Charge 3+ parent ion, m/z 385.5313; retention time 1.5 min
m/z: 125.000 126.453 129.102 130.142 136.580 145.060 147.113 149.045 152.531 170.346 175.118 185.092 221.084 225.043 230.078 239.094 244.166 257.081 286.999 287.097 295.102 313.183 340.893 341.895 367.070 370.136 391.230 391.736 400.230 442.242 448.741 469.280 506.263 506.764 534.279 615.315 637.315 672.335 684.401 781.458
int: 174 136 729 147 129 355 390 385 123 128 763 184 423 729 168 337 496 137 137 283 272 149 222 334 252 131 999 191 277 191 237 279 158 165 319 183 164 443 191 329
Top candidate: SGGGDPSKPQPK (0.99)
Precursor mass error: -0.6 ppm; Share of listed intensity explained: 40%; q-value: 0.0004; Residues the ladder does not order: S7-K8, P9-Q10
Matched peaks:
129.10: y1-H2O
145.06: b2
147.11: y1
230.08: int GGD
244.17: y2
287.10: int GGGD
391.23: y7++
448.74: y8++
469.28: y4
534.28: y11++
684.40: y6
781.46: y7

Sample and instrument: The sample under study is from Arabidopsis thaliana. The study examines how Rubisco large subunit (RbcL) in Arabidopsis is processed at its N-terminus by chloroplast aminopeptidases (MetAP1C, AMPP2) and the acetyltransferase GNAT7. It asks how disrupting this pathway affects Rubisco assembly, stimulation and stability. This dataset is a quantitative proteome analysis related to AMPP2. Peptides were generated by digestion with trypsin. Setup: Orbitrap Exploris 480, HCD.